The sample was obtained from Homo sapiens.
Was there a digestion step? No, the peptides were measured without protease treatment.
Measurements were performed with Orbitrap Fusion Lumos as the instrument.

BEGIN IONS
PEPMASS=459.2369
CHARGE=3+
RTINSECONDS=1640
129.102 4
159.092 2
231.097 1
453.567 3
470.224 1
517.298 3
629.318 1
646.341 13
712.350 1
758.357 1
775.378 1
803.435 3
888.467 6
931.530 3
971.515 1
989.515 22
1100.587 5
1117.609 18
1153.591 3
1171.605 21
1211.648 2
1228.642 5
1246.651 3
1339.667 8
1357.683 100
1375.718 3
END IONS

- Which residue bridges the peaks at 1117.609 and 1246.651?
  Taking the difference yields 129.042, in agreement with glutamate (E), residue mass 129.043.

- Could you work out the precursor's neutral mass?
  A neutral mass of 1374.689 Da follows from (m/z − 1.00728) × 3.

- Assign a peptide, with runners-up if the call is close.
  1. EEKTLEERRW, 99%

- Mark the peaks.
  y3 +RRW: 517.30
y4 +E: 646.34
y5 +E: 775.38
y6 +L: 888.47
y7 +T: 989.52
y8 +K: 1117.61
y9 +E: 1246.65
b9: 1171.61
y4-NH3: 629.32
y5-NH3: 758.36
y8-NH3: 1100.59
y9-H2O: 1228.64
b4-H2O: 470.22
b6-H2O: 712.35
b9-H2O: 1153.59
a2: 231.10
imm. W: 159.09